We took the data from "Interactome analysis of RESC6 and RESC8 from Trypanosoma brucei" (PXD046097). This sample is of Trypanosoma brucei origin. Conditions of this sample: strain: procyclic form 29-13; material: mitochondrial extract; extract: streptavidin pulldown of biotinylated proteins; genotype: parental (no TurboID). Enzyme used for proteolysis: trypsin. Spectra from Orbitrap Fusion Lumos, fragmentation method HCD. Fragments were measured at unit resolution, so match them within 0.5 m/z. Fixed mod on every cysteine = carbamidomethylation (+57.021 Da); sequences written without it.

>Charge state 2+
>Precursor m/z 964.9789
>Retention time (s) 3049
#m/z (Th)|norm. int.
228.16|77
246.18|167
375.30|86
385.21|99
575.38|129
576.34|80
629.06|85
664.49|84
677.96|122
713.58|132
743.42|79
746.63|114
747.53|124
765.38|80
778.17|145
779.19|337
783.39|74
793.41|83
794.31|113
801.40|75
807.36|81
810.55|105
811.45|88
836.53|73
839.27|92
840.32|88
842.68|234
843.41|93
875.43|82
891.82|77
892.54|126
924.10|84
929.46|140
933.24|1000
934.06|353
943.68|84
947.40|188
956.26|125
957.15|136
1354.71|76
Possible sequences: {"KEDVRDM(+15.99)FFAVAEEVK": "99%"}
Elemental formula: C85H133N21O28S
Calculated mass: 1927.9350 Da
Precursor mass error: +4.3 ppm
Cleavages seen: 8 of 15
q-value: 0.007
Taxon: Trypanosoma brucei
Measured neutral mass: 1927.943 Da
Fragment matches: 779.19 -> y13 2+, 842.68 -> b14 2+, 246.18 -> y2, 778.17 -> b13 2+, 713.58 -> b12 2+, 575.38 -> y5, 892.54 -> y8, 956.26 -> prec-H2O 2+, 677.96 -> b11 2+, 375.30 -> y3, 875.43 -> y8-NH3, 743.42 -> b6, 228.16 -> y2-H2O, 1354.71 -> b11, 836.53 -> y14 2+